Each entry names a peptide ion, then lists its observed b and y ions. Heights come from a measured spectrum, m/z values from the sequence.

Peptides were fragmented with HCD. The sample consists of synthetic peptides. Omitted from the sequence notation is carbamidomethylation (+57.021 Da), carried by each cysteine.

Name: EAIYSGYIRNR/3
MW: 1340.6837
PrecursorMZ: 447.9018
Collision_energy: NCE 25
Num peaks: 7
175.119 14 y1
201.087 33 b2
389.720 125 y6++
433.236 559 y7++
514.767 999 y8++
571.309 254 y9++
606.828 55 y10++

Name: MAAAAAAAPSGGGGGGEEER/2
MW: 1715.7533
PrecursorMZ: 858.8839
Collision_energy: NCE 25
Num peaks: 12
274.122 31 b3
345.159 53 b4
416.196 85 b5
487.233 149 b6
544.734 41 y12++
558.270 243 b7
629.308 210 b8
1088.460 999 y12
1159.497 294 y13
1230.535 225 y14
1301.572 122 y15
1372.609 55 y16

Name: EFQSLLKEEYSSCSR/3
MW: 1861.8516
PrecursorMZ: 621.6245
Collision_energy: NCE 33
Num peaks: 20
175.119 150 y1
262.151 36 y2
277.118 87 b2
298.626 29 y5++
422.182 190 y3
509.214 516 y4
573.248 502 y9++
596.246 999 y5
629.790 266 y10++
686.332 97 y11++
721.346 34 b12++
729.848 375 y12++
759.309 559 y6
793.878 93 y13++
888.352 380 y7
975.515 35 b8
1017.394 707 y8
1104.557 28 b9
1145.489 227 y9
1258.573 81 y10

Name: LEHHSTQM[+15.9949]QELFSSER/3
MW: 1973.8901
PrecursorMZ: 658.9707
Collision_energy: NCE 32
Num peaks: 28
175.119 134 y1
243.134 140 b2
304.162 20 y2
313.151 36 y5++
380.193 100 b3
391.194 113 y3
417.199 256 b7++
478.226 525 y4
490.716 313 b8++
517.252 111 b4
554.746 354 b9++
604.284 50 b5
619.267 380 b10++
625.294 999 y5
675.809 65 b11++
705.331 68 b6
738.378 847 y6
749.343 26 b12++
798.360 64 y13++
833.390 192 b7
866.889 51 y14++
867.421 469 y7
931.410 28 y15++
980.425 107 b8
995.479 215 y8
1108.484 39 b9
1142.515 49 y9
1237.527 28 b10

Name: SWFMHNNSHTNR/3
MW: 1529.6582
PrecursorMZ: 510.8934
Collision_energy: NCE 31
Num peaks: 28
175.119 61 y1
264.138 35 y4++
274.119 516 b2
289.162 47 y2
307.654 19 y5++
364.675 14 y6++
390.210 172 y3
421.187 58 b3
421.697 98 y7++
459.190 4 b7++
490.226 999 y8++
527.268 136 y4
552.228 14 b4
555.747 419 y9++
571.235 3 b9++
614.300 104 y5
621.759 3 b10++
629.281 868 y10++
678.781 3 b11++
689.286 7 b5
722.320 36 y11++
728.343 148 y6
803.329 6 b6
842.386 315 y7
917.372 6 b7
979.445 100 y8
1004.404 9 b8
1110.486 7 y9

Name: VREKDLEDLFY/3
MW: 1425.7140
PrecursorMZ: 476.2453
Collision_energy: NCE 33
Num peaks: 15
182.081 999 y1
256.177 40 b2
314.674 21 b5++
329.150 65 y2
371.216 62 b6++
385.219 35 b3
435.738 225 b7++
493.251 529 b8++
513.314 27 b4
549.793 205 b9++
628.341 198 b5
741.425 113 b6
870.468 222 b7
985.495 255 b8
1098.579 60 b9